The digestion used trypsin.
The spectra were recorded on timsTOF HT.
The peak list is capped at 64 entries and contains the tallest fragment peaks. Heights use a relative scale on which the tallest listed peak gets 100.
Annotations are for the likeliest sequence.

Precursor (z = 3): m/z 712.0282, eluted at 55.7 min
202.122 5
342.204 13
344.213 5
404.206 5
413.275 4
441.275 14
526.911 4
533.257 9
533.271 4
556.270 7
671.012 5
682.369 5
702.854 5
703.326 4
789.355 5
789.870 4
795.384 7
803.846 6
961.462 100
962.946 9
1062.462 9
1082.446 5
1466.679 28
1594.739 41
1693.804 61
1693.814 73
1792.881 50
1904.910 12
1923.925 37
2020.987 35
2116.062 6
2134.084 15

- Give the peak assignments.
  b3 342.204, a4 413.275, b4 441.275, y5 533.257, y14-17^2 789.355, y7 795.384, y17^2 961.462, y13 1466.679, y14 1594.739, y15 1693.804, y16 1792.881, y17-17 1904.910, y18 2020.987, p 2134.084

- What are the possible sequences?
  * LVEVVQGDREVDYVEEGKA (confidence 99%)